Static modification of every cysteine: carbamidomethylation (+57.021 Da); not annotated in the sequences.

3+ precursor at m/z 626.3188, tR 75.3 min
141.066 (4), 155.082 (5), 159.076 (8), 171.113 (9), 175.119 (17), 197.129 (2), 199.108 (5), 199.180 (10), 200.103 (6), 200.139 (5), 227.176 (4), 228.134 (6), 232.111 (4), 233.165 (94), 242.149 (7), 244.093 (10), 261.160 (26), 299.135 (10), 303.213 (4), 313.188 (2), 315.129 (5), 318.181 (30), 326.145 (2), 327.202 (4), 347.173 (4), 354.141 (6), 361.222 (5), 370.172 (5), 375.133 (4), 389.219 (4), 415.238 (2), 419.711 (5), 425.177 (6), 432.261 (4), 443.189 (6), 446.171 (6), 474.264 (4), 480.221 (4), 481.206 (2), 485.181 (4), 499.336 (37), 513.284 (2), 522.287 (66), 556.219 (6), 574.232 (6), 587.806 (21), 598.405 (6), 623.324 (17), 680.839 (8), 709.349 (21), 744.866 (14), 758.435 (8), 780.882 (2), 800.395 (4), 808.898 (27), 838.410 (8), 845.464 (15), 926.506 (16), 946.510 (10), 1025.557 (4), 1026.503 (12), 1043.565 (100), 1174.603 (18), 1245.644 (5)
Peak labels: y1 +R at 175.119, y2 +K at 303.213, y4 +PV at 499.336, y5 +V at 598.405, y6 +C at 758.435, y7 +S at 845.464, y8 +T at 946.510, y9 +P at 1043.565, y9(2+) at 522.287, y10 +M at 1174.603, y10(2+) at 587.806, y11 +A at 1245.644, y11(2+) at 623.324, y12(2+) +N[+0.9840] at 680.839, y13(2+) +G at 709.349, y14(2+) +A at 744.866, y16(2+) +GA at 808.898, b2 +FL at 261.160, b3 +G at 318.181, b4 +A at 389.219, y9-18 at 1025.557, y9-18(2+) at 513.284, a2 at 233.165, a4 at 361.222, internal-LG at 171.113, internal-VP at 197.129, internal-PT at 199.108, internal-GAA at 200.103, internal-LGA at 242.149, internal-AGN[+0.9840] at 244.093, internal-LGAA at 313.188, internal-AAGN[+0.9840] at 315.129, internal-GN[+0.9840]AM at 375.133, internal-PTSC at 446.171
Peptide matches: {"FLGAAGN[+0.9840]AMPTSCVPVKR": "99%"}
Theoretical neutral mass: 1875.9335 Da | Precursor error: +0.6 ppm | Share of listed intensity explained: 79% | Bonds covered: 15 of 17 | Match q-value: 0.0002 | Measured neutral mass: 1875.935 Da | Residues whose order the peaks leave open: F1-L2, P15-V16

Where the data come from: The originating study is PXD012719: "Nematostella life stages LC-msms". The sample originates from Nematostella vectensis. Digested with trypsin. MS/MS on Q Exactive, fragmentation by HCD.